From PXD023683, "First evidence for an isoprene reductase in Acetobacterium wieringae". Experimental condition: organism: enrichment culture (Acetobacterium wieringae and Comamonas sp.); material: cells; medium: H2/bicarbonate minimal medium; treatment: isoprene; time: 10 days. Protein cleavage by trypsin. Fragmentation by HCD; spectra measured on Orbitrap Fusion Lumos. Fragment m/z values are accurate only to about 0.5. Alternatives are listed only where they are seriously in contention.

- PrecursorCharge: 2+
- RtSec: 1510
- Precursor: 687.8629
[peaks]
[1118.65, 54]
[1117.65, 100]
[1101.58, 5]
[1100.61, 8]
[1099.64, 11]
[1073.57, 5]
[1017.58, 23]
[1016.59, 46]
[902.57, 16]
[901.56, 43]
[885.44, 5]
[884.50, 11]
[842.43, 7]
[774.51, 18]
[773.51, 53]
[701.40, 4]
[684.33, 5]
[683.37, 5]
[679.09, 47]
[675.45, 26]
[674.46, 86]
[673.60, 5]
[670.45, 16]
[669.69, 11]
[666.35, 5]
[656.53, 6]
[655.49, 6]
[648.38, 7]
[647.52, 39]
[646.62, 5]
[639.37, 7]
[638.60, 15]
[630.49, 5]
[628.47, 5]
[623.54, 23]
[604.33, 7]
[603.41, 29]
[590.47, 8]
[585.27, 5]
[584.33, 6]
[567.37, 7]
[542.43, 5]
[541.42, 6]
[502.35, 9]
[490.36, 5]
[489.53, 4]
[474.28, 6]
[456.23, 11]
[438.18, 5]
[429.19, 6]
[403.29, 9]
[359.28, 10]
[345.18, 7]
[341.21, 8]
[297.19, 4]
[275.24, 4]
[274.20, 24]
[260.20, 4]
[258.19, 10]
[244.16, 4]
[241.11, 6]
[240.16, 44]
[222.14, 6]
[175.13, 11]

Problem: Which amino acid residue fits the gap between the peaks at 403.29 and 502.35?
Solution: The residue mass of valine (V) is 99.07, which matches the gap of 99.06.

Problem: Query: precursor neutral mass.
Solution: Evaluating 2 × (m/z − 1.00728) gives 1373.711 Da.

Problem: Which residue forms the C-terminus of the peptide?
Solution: Arginine, symbol R.

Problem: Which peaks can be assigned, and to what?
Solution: 175.13 y1, 274.20 y2, 403.29 y3, 502.35 y4, 603.41 y5, 674.46 y6, 773.51 y7, 901.56 y8, 1016.59 y9, 1117.65 y10, 623.54 y11^2+, 258.19 b2, 359.28 b3, 474.28 b4, 701.40 b6, 1101.58 b10, 884.50 y8-NH3, 1099.64 y10-H2O, 240.16 b2-H2O, 341.21 b3-H2O, 456.23 b4-H2O, 584.33 b5-H2O, 683.37 b6-H2O, 1073.57 a10, 679.09 prec-H2O^2+, 604.33 y5 isotope, 675.45 y6 isotope, 774.51 y7 isotope, 885.44 y8-NH3 isotope, 902.57 y8 isotope, 1017.58 y9 isotope, 1118.65 y10 isotope

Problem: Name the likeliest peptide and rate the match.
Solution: EKTDQVATVEVR [0.99]

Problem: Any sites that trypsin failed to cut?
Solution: The number of missed sites is 1: after K2.

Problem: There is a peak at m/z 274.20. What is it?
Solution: The m/z 274.20 peak is y2, meaning the last 2 residues (VR), charge 1+.

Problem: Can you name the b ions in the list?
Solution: b2, b3, b4, b6 and b10.

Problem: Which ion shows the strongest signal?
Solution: The ion at m/z 1117.65 is y10, corresponding to the last 10 residues (TDQVATVEVR), charge 1+.